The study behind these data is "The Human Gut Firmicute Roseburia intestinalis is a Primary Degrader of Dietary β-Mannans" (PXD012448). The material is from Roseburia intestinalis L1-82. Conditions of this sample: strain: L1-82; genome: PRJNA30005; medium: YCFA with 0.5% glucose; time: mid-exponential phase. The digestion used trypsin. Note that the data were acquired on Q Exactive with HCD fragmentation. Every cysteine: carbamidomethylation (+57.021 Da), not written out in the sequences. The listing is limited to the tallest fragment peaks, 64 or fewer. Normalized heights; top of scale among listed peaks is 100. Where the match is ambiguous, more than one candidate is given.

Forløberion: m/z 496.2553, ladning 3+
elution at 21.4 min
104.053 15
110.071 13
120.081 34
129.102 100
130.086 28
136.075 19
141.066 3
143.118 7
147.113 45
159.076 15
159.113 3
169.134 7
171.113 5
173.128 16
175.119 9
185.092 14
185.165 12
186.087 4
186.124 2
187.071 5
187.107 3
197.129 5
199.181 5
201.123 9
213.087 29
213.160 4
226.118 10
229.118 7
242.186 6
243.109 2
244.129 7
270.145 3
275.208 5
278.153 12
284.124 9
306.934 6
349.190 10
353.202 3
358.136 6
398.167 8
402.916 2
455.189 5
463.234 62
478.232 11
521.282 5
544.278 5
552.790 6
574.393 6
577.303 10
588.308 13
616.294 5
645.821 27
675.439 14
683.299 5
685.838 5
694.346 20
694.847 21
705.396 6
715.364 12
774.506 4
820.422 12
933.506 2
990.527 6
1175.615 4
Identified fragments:
y(1): 147.113
y(2): 278.153
y(3): 349.190
y(4): 478.232
y(5): 577.303
y(6): 705.396
y(6)^2: 353.202
y(7): 820.422
y(8): 933.506
y(9): 990.527
y(10)^2: 552.790
y(11): 1175.615
y(11)^2: 588.308
y(12)^2: 645.821
y(13)^2: 694.346
y(13)^3: 463.234
b(2): 197.129
y(1)-18: 129.102
y(1)-17: 130.086
y(10)-17^2: 544.278
y(13)-17^2: 685.838
a(2): 169.134
int(ANG): 243.109
int(PDA): 284.124
int(DANG): 358.136
int(PDAN): 398.167
int(PDANG): 455.189
imm. M: 104.053
y(13)^2 iso1: 694.847
Leading candidate: VPDANGLDKVEAMK
ID confidence: 90%
PTMs: none | Molecular formula: C63H107N17O22S | Theoretical neutral mass: 1485.7497 Da | Intensity explained: 60% | Backbone bonds with an ion: 13 of 13 | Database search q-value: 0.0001